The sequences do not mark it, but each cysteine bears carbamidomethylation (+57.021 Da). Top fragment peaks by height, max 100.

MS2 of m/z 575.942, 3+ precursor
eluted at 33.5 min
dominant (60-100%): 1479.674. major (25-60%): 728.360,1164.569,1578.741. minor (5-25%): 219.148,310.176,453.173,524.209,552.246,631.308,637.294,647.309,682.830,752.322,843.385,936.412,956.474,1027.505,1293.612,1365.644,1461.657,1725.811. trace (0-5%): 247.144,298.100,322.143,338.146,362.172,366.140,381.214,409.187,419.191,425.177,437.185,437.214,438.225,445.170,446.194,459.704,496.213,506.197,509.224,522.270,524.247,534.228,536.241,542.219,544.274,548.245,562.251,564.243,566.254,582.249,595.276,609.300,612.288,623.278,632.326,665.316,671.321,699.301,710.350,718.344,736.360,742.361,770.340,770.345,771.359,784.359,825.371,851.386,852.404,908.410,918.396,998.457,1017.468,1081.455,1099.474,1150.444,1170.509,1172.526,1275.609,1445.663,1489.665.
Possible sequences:
1) FVDAEHALDPSYAYK | very strong, 99%
PTMs: none
Chemical formula: C80H112N18O25
Explained intensity: 67%
Bonds covered: 13 of 14
From protein: Protein RecA (recA, B8H3I7)
Species: Caulobacter vibrioides
Peptide ends: one end was not made by the enzyme
Order not shown by the fragments: Y14-K15
Fragment assignments:
  219.148 a2
  247.144 b2
  310.176 y2
  338.146 internal AEH
  362.172 b3
  381.214 y3
  419.191 internal PSYA
  437.214 internal HALD
  453.173 internal DAEH
  544.274 y4
  562.251 b5
  631.308 y5
  647.309 y11²⁺
  682.830 y12²⁺
  710.350 y6-H2O
  728.360 y6
  770.345 b7
  825.371 y7-H2O
  843.385 y7
  956.474 y8
  998.457 b9
  1027.505 y9
  1164.569 y10
  1275.609 y11-H2O
  1293.612 y11
  1461.657 y13-H2O
  1479.674 y13
  1578.741 y14
  1725.811 precursor

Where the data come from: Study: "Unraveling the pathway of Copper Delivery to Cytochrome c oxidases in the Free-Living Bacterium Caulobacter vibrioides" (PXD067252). The sample under study is from Caulobacter vibrioides NA1000. Sample conditions: strain: NA1000; material: whole cells. The proteins had been digested by trypsin. Measured on timsTOF Pro.